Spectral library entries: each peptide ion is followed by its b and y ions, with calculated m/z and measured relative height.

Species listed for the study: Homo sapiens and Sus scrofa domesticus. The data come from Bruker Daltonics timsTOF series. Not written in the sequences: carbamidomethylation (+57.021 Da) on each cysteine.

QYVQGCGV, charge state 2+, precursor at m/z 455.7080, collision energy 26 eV
292.1292(76) <b2>
335.1384(68) <y3>
391.1976(99) <b3>
519.2562(100) <b4>
576.2776(97) <b5>
793.3298(24) <b7>

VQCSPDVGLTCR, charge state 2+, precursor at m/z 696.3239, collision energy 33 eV
228.1343(100) <b2>
335.1496(76) <y2>
388.1649(96) <b3>
436.1973(75) <y3>
475.1970(72) <b4>
572.2497(96) <b5>
606.3028(69) <y5>
705.3712(57) <y6>
820.3982(69) <y7>
917.4509(79) <y8>
1004.4830(62) <y9>
1057.4983(40) <b10>
1164.5135(91) <y10>

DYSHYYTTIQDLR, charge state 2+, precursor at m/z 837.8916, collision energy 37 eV
288.2030(74) <y2>
503.1885(81) <b4>
531.2885(45) <y4>
666.2518(33) <b5>
745.4203(65) <y6>
829.3151(31) <b6>
846.4680(100) <y7>
1009.5313(45) <y8>
1144.4946(36) <b9>
1172.5946(79) <y9>
1309.6536(43) <y10>

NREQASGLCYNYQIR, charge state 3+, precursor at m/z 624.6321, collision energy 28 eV
288.2030(56) <y2>
343.6645(87) <b6 2+>
400.1939(59) <b3>
416.2616(59) <y3>
428.7172(40) <b8 2+>
428.7192(84) <y6 2+>
508.7325(79) <b9 2+>
508.7346(100) <y7 2+>
528.2525(69) <b4>
579.3250(61) <y4>
599.2896(45) <b5>
647.2856(59) <b11 2+>
686.3217(72) <b6>
693.3679(50) <y5>
728.8173(42) <b12 2+>
743.3431(47) <b7>
856.4272(76) <b8>
856.4312(87) <y6>
1016.4578(48) <b9>
1016.4619(52) <y7>

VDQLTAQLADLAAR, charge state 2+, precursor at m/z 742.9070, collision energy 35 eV
215.1026(52) <b2>
317.1932(63) <y3>
343.1612(62) <b3>
430.2773(99) <y4>
456.2453(78) <b4>
545.3042(67) <y5>
557.2930(69) <b5>
616.3413(71) <y6>
628.3301(79) <b6>
729.4254(94) <y7>
857.4839(100) <y8>
869.4727(56) <b8>
928.5211(12) <y9>
940.5098(87) <b9>
1029.5687(55) <y10>
1239.6580(65) <b12>

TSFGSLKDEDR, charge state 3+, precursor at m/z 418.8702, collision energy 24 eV
290.1459(34) <y2>
388.2009(45) <y6 2+>
419.1885(55) <y3>
431.7169(75) <y7 2+>
460.2276(63) <y8 2+>
533.7618(68) <y9 2+>
534.2155(100) <y4>
577.2778(96) <y10 2+>
662.3104(32) <y5>
775.3945(45) <y6>
862.4265(8) <y7>
919.4479(69) <y8>

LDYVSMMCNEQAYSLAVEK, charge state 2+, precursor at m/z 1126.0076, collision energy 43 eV
276.1554(100) <y2>
375.2238(12) <y3>
392.1816(90) <b3>
491.2500(58) <b4>
559.3450(67) <y5>
578.2820(59) <b5>
646.3770(55) <y6>
709.3225(38) <b6>
880.4775(61) <y8>
1008.5360(25) <y9>
1114.4366(12) <b9>

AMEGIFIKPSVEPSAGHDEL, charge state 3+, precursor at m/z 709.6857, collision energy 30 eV
332.1275(42) <b3>
389.1489(25) <b4>
413.1905(70) <y8 2+>
502.2330(40) <b5>
570.2518(13) <y5>
619.2884(28) <y12 2+>
641.2889(51) <y6>
649.3014(14) <b6>
683.3359(51) <y13 2+>
700.3682(47) <b13 2+>
728.3210(21) <y7>
739.8779(15) <y14 2+>
813.4121(32) <y15 2+>
825.3737(48) <y8>
869.9542(19) <y16 2+>
898.4649(48) <y17 2+>
954.4163(22) <y9>
962.9862(100) <y18 2+>
1237.5696(29) <y12>
1302.6763(37) <b12>

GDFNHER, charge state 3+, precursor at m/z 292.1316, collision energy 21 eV
278.1353(50) <y4 2+>
304.1616(41) <y2>
351.6695(49) <y5 2+>
409.1830(36) <y6 2+>
441.2205(71) <y3>
555.2634(100) <y4>
702.3318(26) <y5>